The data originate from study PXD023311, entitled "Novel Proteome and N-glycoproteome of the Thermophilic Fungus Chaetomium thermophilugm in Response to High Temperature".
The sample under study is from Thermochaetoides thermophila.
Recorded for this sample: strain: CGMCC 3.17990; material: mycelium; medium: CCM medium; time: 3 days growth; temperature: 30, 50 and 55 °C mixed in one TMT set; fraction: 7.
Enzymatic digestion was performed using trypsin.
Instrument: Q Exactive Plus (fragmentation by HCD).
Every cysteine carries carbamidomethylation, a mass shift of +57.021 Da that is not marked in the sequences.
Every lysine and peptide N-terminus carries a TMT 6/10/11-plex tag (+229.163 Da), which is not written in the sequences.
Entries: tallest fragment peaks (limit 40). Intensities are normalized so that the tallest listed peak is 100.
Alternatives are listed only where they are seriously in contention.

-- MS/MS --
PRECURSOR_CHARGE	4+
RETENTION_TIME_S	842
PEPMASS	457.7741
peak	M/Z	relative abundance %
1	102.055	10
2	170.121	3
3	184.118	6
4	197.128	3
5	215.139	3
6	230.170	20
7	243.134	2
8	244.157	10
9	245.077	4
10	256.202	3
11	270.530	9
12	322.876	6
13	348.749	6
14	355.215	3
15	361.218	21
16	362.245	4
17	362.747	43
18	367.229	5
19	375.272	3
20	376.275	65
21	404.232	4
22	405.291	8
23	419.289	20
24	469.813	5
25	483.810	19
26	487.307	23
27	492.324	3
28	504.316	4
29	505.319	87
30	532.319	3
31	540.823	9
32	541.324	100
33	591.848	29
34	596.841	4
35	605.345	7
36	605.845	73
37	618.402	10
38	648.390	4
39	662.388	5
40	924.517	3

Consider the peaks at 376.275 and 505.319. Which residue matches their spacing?
The observed gap, 129.044, agrees with the residue mass of glutamate (E), 129.043.

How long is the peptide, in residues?
9 residues.

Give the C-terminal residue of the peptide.
Residue: lysine (K).

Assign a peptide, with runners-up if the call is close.
1) HKIEDELEK (prob. 0.99)

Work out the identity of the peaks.
376.275 [y1] | 505.319 [y2] | 618.402 [y3] | 367.229 [b1] | 184.118 [b1++] | 362.747 [b2++] | 419.289 [b3++] | 483.810 [b4++] | 322.876 [b4+++] | 541.324 [b5++] | 361.218 [b5+++] | 605.845 [b6++] | 404.232 [b6+++] | 662.388 [b7++] | 487.307 [y2-H2O] | 244.157 [y2-H2O++] | 532.319 [b5-H2O++] | 596.841 [b6-H2O++] | 215.139 [int IE-CO] | 243.134 [int IE] | 245.077 [int ED] | 102.055 [imm E] | 230.170 [intact tag]